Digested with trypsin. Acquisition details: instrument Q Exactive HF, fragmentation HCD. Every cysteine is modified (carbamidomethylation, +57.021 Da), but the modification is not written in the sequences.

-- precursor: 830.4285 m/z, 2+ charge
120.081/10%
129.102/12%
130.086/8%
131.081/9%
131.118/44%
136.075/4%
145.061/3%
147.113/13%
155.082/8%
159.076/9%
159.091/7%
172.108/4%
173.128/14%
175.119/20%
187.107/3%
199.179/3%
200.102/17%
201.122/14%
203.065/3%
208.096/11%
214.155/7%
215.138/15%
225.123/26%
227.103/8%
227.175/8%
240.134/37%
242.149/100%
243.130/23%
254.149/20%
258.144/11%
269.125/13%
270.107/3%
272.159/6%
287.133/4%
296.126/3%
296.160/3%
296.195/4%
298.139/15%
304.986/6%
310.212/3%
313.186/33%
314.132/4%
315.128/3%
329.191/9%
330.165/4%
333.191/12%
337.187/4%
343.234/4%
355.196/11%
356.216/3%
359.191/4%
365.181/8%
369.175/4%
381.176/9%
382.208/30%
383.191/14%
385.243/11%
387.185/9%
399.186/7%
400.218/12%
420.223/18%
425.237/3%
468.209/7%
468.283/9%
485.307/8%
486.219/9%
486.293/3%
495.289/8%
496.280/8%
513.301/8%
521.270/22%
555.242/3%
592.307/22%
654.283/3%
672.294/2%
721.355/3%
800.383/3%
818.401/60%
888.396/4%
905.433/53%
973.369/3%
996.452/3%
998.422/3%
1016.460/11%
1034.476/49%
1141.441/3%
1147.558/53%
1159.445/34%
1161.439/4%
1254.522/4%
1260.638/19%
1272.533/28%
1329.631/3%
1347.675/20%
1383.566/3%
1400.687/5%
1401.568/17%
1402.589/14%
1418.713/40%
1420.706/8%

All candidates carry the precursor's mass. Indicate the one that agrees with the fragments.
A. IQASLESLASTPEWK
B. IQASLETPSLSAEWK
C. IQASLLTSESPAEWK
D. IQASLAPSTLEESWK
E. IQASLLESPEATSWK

E; IQASLLESPEATSWK.

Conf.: 0.99
Assignments:
b2	242.149
y7	818.401
y10	1147.558
y8	905.433
y9	1034.476
y13	1418.713
b3	313.186
b4-18	382.208
b2-17	225.123
y4	521.270
y5	592.307
y12	1347.675
int(ASL-18)	254.149
y11	1260.638
y3	420.223
int(QA)	200.102
int(PEA)	298.139
b4-17	383.191
int(SL)	201.122
int(SL-28)	173.128
y1	147.113
int(QAS-18)	269.125
b4	400.218
y2	333.191
y1-18	129.102
int(ASLL)	385.243
y9-18	1016.460
int(AS-28)	131.081
int(AS)	159.076
int(PEATS)	486.219
b5-18	495.289
b5-17	496.280
int(LL)	227.175
b5	513.301
int(PE)	227.103
y1-17	130.086
a5	485.307
imm. W	159.091
int(PEAT)	399.186
a2	214.155
int(ASL)	272.159
int(QAS)	287.133
int(LES)	330.165
int(QA-28)	172.108
int(ESP)	314.132
int(LL-28)	199.179
b3-17	296.160
int(LLE)	356.216
y6	721.355
int(ESP-18)	296.126
int(PEATSW)	672.294